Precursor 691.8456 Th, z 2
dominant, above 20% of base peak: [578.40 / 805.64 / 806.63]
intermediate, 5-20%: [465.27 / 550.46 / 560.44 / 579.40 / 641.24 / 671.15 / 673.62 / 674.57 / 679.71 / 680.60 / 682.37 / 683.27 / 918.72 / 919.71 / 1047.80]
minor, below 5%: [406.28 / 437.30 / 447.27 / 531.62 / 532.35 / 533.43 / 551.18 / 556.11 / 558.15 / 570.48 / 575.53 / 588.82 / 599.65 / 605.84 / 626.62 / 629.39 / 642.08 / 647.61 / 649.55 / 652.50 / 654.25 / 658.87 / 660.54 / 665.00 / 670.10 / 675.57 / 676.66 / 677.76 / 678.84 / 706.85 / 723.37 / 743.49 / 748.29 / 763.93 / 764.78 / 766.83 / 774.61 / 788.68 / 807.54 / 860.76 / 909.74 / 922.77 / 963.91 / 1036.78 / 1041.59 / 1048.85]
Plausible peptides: {"N(deam)GYEIPVDFLSK": 0.98}
Modifications: deamidation on N1
Precursor mass error: +0.1 ppm
Explained intensity: 64%
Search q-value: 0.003
Protein: Proteasome subunit alpha type (SELMODRAFT_272088, D8T290)
Protein positions: 105-116
Organism: Selaginella moellendorffii
Measured neutral mass: 1381.677 Da
Annotated peaks: y7 805.64, y8 918.72, y9 1047.80, b4 465.27, b5 578.40, b7 774.61, b9 1036.78, b4-H2O 447.27, b5-H2O 560.44, a4 437.30, a5 550.46, precursor-H2O++ 683.27, b5 13C 579.40, y7 13C 806.63, y8 13C 919.71, y9 13C 1048.85

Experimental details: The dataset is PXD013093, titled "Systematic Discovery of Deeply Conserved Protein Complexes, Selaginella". The sample material stems from Selaginella moellendorffii. Experimental condition: run type: fraction series; material: green tissue; extract: native protein extract, size exclusion chromatography; fraction: SEC fraction 04. The proteins were cleaved with trypsin. The measurements were made on Orbitrap Fusion Lumos. Fragment tolerance: 0.5 m/z.